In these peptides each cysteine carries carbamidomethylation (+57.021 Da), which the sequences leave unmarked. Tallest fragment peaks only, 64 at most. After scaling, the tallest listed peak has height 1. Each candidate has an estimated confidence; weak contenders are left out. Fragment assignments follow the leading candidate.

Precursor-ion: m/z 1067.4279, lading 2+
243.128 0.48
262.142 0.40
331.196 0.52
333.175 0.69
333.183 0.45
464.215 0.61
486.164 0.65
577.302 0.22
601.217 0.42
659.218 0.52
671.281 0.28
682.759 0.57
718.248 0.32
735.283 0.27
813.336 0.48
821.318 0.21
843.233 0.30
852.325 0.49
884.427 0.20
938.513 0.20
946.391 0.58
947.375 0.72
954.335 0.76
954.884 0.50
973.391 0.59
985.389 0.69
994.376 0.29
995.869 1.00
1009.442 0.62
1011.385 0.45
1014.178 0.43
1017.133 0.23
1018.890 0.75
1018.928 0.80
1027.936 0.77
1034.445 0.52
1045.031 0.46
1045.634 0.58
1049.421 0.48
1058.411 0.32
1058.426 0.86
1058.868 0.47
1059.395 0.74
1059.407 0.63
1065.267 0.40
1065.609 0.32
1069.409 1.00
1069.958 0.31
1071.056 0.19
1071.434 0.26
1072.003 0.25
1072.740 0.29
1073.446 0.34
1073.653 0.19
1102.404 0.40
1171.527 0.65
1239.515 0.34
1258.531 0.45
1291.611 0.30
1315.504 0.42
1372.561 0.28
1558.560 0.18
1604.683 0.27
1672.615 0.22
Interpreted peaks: y2 262.142 | y3 333.175 | y4 464.215 | y5 577.302 | y11 1291.611 | b3 486.164 | b5 843.233 | b15(2+) 994.376 | prec-H2O(2+) 1058.411
Putative peptide: LEY(ph)NY(ph)NSHNVYIMADK
Reliability: 90%
Other contenders: none in contention
Mods: phosphorylation on Y3 and phosphorylation on Y5 | Chemical formula: C88H130N22O34P2S | Theoretical neutral mass: 2132.8316 Da | Precursor error: +4.5 ppm | Matched intensity: 13% | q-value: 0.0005 | Neutral mass: 2132.841 Da

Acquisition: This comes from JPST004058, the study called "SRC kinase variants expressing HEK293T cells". Sample: Homo sapiens. Conditions of this sample: strain: HEK293T; material: cell lysate; extract: TiO2 phosphopeptide enrichment. Protease: trypsin.